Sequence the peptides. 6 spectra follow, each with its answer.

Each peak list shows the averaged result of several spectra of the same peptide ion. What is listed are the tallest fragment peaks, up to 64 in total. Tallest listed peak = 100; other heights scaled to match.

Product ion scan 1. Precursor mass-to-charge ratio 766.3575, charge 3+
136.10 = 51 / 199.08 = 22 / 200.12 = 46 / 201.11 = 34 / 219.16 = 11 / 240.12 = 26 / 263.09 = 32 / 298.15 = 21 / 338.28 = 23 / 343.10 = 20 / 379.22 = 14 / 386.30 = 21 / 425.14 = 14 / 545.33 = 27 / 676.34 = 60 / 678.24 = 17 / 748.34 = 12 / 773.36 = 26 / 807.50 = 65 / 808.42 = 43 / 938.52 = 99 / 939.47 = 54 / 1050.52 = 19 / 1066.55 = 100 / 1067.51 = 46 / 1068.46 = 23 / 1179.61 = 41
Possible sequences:
1) MMDVQSVAQQLQMMMQLER	0.90
Mods: none
Elemental formula: C93H161N27O30S5
Taxon: Zea mays
Peak identities: [(263.09, "b(2)"), (545.33, "y(4)"), (676.34, "y(5)"), (773.36, "b(7)-H2O"), (807.50, "y(6)"), (808.42, "y(6) iso1"), (938.52, "y(7)"), (939.47, "y(7) iso1"), (1066.55, "y(8)"), (1067.51, "y(8) iso1"), (1179.61, "y(9)")]

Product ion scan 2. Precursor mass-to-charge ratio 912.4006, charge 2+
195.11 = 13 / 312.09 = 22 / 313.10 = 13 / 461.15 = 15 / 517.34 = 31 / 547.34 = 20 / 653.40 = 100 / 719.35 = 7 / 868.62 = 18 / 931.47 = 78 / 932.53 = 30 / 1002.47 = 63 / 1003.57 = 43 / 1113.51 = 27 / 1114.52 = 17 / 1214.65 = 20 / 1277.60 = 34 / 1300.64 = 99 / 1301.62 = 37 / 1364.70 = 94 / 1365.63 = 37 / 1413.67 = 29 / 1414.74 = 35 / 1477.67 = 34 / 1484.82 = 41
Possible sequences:
1) M[Oxidation]QALSM[Oxidation]QAYDVYSER	0.90
Mods: oxidation on M1 and oxidation on M6
Elemental formula: C76H118N20O28S2
Peak identities: [(547.34, "b(5)"), (653.40, "y(5)"), (931.47, "y(7)"), (932.53, "y(7) iso1"), (1002.47, "y(8)"), (1003.57, "y(8) iso1"), (1113.51, "y(9)-NH3"), (1114.52, "y(9)-NH3 iso1"), (1277.60, "y(10)"), (1364.70, "y(11)"), (1365.63, "y(11) iso1"), (1477.67, "y(12)")]

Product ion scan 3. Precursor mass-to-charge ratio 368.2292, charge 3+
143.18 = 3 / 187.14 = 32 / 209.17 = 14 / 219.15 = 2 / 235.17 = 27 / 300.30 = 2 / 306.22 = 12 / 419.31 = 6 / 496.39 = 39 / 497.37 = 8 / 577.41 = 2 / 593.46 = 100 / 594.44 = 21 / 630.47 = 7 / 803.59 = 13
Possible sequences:
1) LSVLPPHALR	0.90
Mods: none
Elemental formula: C51H87N15O12
Peak identities: [(300.30, "b(3)"), (496.39, "y(4)"), (497.37, "y(4) iso1"), (593.46, "y(5)"), (594.44, "y(5) iso1"), (803.59, "y(7)")]

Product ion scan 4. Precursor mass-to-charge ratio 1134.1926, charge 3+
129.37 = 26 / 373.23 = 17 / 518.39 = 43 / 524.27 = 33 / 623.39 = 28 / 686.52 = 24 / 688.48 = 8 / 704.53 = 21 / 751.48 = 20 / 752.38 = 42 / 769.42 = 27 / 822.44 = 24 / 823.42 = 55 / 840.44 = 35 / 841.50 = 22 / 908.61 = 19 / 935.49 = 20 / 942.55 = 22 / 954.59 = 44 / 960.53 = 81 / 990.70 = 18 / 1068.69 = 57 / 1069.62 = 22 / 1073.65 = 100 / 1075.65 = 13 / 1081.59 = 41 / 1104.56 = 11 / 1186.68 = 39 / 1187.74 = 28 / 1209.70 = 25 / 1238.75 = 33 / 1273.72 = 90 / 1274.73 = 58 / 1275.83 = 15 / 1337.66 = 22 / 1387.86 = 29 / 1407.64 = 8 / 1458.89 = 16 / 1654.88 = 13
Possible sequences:
1) QHC[Carbamidomethyl]DVEALQQQSC[Carbamidomethyl]ETEALSILEQDEALQK	0.90
Mods: carbamidomethylation on C3 and carbamidomethylation on C13
Elemental formula: C139H226N40O55S2
Peak identities: [(524.27, "b(4)-NH3"), (623.39, "b(5)-NH3"), (686.52, "y(6)-NH3"), (752.38, "b(6)-NH3"), (769.42, "b(6)"), (822.44, "b(7)-H2O"), (823.42, "b(7)-NH3"), (840.44, "b(7)"), (841.50, "b(7) iso1"), (935.49, "b(8)-H2O"), (942.55, "y(8)-H2O"), (960.53, "y(8)"), (1073.65, "y(9)"), (1081.59, "b(9)"), (1186.68, "y(10)"), (1187.74, "y(10) iso1"), (1209.70, "b(10)"), (1273.72, "y(11)"), (1274.73, "y(11) iso1"), (1337.66, "b(11)")]

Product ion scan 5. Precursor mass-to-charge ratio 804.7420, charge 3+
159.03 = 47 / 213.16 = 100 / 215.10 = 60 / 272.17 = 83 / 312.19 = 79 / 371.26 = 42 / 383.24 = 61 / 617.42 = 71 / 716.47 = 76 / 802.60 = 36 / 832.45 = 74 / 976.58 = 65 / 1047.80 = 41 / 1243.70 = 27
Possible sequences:
1) LVVAVEGDSGFGFSAMEVETLVR	0.90
Mods: none
Elemental formula: C107H170N26O35S
Peak identities: [(213.16, "b(2)"), (312.19, "b(3)"), (383.24, "b(4)"), (617.42, "y(5)"), (716.47, "y(6)"), (976.58, "y(8)")]

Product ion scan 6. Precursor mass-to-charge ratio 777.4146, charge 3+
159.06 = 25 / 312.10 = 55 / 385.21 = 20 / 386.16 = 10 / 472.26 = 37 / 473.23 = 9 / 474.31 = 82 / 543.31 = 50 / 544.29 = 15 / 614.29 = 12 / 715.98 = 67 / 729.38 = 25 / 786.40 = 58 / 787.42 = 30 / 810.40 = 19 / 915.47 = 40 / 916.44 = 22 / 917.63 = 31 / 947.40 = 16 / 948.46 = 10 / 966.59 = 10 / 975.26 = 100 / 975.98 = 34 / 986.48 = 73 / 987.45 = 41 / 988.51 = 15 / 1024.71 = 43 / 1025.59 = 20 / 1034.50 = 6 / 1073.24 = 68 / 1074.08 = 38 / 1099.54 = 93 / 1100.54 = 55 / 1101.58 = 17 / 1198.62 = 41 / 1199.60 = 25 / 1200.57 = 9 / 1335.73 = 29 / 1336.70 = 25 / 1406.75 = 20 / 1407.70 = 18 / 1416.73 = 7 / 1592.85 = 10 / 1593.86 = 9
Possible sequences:
1) LAPVDLQ[Deamidated]WAHVLAEGWASPLR	0.99
Mods: deamidation on Q7
Elemental formula: C109H164N28O29
Peak identities: [(159.06, "W immonium"), (385.21, "y(3)"), (472.26, "y(4)"), (473.23, "y(4) iso1"), (543.31, "y(5)"), (544.29, "y(5) iso1"), (715.98, "y(19)+++"), (729.38, "y(6)"), (786.40, "y(7)"), (787.42, "y(7) iso1"), (915.47, "y(8)"), (916.44, "y(8) iso1"), (966.59, "y(17)-H2O++"), (975.26, "y(17)++"), (986.48, "y(9)"), (987.45, "y(9) iso1"), (1024.71, "y(18)++"), (1073.24, "y(19)++"), (1099.54, "y(10)"), (1100.54, "y(10) iso1"), (1198.62, "y(11)"), (1199.60, "y(11) iso1"), (1335.73, "y(12)"), (1336.70, "y(12) iso1"), (1406.75, "y(13)"), (1407.70, "y(13) iso1"), (1592.85, "y(14)"), (1593.86, "y(14) iso1")]

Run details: Source species: Zea mays. Fragmentation was done with HCD. Fragment masses are of low resolution, good to about 0.5 m/z.